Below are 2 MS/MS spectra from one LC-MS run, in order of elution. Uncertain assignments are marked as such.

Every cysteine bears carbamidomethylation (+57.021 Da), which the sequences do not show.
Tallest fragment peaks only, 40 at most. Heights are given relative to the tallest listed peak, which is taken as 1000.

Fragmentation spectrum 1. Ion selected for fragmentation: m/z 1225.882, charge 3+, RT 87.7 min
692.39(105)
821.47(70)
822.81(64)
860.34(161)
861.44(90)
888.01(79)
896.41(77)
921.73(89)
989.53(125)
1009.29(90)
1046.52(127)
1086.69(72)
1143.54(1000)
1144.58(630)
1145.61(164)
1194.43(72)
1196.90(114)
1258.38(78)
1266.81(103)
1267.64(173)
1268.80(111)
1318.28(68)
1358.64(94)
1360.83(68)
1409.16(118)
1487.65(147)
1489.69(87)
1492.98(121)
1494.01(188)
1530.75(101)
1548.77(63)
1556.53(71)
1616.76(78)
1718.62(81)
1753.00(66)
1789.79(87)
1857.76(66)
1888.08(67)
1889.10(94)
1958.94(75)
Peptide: ADDKVYPGEQYTYMLLATEEQSPGEGD(-h2o)GNCVTR
Confidence: speculative
Also possible: ADDKVYPGEQYTYMLLATEEQSPGEGDGNCVT(-h2o)R - speculative
Interpreted peaks for the leading candidate: {"692.39": "b6", "860.34": "y8", "861.44": "y8 isotope", "888.01": "b15^2+", "989.53": "y9", "1046.52": "y10", "1143.54": "y11", "1144.58": "y11 isotope", "1258.38": "b22-18^2+", "1266.81": "b11 or b22^2+", "1358.64": "y13", "1487.65": "y14", "1492.98": "y27^2+", "1530.75": "b13", "1616.76": "y15", "1888.08": "b16", "1889.10": "b16 isotope", "1958.94": "b17"}

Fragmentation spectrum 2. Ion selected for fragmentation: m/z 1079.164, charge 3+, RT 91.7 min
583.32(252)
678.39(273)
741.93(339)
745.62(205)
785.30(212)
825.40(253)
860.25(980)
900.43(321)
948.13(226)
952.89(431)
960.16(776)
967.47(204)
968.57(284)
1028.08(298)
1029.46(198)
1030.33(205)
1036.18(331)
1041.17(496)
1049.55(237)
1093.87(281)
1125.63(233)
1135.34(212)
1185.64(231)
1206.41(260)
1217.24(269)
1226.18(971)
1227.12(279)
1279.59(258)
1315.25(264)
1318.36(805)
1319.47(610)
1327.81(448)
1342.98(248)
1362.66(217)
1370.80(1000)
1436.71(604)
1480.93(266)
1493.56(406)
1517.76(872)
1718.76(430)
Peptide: DGW(ox)HSWPIAHQWPQGPSAVDAAFSWEEK
Confidence: speculative
Also possible: DGWHSW(ox)PIAHQWPQGPSAVDAAFSWEEK - speculative
Interpreted peaks for the leading candidate: {"678.39": "y5", "785.30": "b6", "825.40": "y6", "860.25": "y16^2+", "900.43": "b15^2+", "952.89": "y17^2+", "967.47": "y8", "1028.08": "b18^2+", "1041.17": "y27^3+", "1135.34": "b20^2+", "1185.64": "b10-18", "1206.41": "b22^2+", "1217.24": "y22-18^2+", "1226.18": "y22^2+", "1279.59": "b23^2+", "1362.66": "y24^2+", "1436.71": "y13", "1480.93": "b26^2+", "1517.76": "b12", "1718.76": "y16"}

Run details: Sample origin: Homo sapiens. Recorded for this sample: material: blood plasma, immunodepleted of 14 abundant proteins. Protease for the digest: trypsin. The measurements used LTQ Orbitrap Elite as the mass spectrometer and CID for fragmentation. MS2 resolution: low (0.5 m/z tolerance).